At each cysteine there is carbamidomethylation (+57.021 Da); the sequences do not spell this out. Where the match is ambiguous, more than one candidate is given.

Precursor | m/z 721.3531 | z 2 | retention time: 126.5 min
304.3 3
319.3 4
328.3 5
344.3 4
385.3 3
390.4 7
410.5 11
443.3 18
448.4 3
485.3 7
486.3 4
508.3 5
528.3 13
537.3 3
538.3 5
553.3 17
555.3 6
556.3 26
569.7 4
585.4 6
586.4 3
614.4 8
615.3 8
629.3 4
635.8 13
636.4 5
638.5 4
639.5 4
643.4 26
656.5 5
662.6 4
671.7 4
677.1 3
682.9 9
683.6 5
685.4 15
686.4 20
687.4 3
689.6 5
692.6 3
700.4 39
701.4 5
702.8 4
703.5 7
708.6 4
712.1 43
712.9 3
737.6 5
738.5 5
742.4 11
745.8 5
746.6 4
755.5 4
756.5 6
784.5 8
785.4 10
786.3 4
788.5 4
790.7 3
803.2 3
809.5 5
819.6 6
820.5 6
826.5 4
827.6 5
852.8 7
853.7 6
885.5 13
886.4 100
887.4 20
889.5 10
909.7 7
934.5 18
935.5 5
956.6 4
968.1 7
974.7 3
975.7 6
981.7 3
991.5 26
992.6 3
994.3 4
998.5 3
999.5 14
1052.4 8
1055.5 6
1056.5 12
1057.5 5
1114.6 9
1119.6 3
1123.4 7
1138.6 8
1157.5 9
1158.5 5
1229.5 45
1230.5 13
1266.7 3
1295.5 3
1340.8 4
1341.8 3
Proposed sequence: no peptide assigned
Neutral mass: 1440.692 Da

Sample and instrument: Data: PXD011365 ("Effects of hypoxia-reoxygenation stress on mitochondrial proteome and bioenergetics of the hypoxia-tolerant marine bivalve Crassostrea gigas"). The sample was taken from Magallana gigas. Experimental condition: material: gill mitochondria; extract: phosphoprotein-enriched mitochondrial proteins. Enzyme: trypsin. Dissociation method: CID. Fragment m/z values are accurate only to about 0.5.